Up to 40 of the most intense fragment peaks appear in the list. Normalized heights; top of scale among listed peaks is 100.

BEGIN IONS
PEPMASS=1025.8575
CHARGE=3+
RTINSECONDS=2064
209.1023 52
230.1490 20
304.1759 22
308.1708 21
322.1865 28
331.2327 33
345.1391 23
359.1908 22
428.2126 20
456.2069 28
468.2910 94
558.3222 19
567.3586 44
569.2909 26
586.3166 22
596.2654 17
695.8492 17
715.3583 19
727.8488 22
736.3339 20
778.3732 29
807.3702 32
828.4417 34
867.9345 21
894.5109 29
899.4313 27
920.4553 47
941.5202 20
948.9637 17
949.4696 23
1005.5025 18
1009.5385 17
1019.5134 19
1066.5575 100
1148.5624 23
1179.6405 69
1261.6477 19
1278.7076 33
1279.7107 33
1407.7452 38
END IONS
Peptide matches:
1) KTENIEILM[Oxidation]NHDTLEVLGDNNVVHAIK (confident, 99%)
Mods: oxidation on M9
Chemical formula: C132H219N37O45S
Monoisotopic mass: 3074.5706 Da
Precursor mass error: -6.5 ppm
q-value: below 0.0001
Measured neutral mass: 3074.551 Da
Order not shown by the fragments: K1-T2, N4-I5, M9-D12, N21-V22, A25-K27
Peak assignments: [(331.23, "y3"), (468.29, "y4"), (567.36, "y5"), (894.51, "y8"), (1009.54, "y9"), (1066.56, "y10"), (1179.64, "y11"), (1278.71, "y12"), (1407.75, "y13"), (230.15, "b2"), (359.19, "b3"), (586.32, "b5"), (715.36, "b6"), (828.44, "b7"), (941.52, "b8"), (727.85, "b12²⁺"), (778.37, "b13²⁺"), (899.43, "b15²⁺"), (948.96, "b16²⁺"), (1005.50, "b17²⁺"), (1148.56, "b20²⁺"), (456.21, "b4-NH3"), (569.29, "b5-NH3"), (558.32, "a5"), (209.10, "internal HA"), (308.17, "internal VHA"), (322.19, "internal HAI"), (345.14, "internal TEN"), (949.47, "b16²⁺ isotope"), (1279.71, "y12 isotope")]

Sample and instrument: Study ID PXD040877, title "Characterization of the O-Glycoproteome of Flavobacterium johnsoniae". Biological source: Flavobacterium johnsoniae UW101. Conditions of this sample: strain: UW101; material: soluble fraction; extract: SDS-PAGE gel bands, trypsin digest. Proteolysis was carried out with trypsin. The measurements were made on Orbitrap Fusion Lumos.